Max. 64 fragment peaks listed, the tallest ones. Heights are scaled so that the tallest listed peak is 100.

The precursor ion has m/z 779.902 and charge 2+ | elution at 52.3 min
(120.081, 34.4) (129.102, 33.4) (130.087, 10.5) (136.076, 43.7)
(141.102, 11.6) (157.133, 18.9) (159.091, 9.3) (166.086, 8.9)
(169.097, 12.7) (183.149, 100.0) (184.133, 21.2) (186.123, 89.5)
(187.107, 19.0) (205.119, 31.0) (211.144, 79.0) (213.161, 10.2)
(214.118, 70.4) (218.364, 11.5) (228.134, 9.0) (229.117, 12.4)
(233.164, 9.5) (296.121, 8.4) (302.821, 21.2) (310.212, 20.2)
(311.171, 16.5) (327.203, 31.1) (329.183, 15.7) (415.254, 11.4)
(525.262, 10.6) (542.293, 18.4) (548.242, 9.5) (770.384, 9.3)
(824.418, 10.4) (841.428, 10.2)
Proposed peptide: NVINTLDASSEPIVS
Assignment confidence: 90%
Molecular formula: C66H111N17O26; Calculated mass: 1557.7886 Da; Share of listed intensity explained: 41%; Backbone bonds with an ion: 5 of 14; Peptide ends: one end was not made by the enzyme
Fragment assignments:
205.119	y2
415.254	y4
214.118	b2
327.203	b3
542.293	b5
187.107	y2-H2O
525.262	b5-NH3
824.418	b8-NH3
186.123	a2
310.212	internal PIV
311.171	internal INT-H2O
329.183	internal INT

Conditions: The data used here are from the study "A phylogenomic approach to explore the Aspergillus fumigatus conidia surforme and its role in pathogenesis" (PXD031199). Sample conditions: material: conidial surface peptides (trypsin shaving); medium: potato dextrose agar. Digest: trypsin. For these measurements the instrument was Q Exactive HF.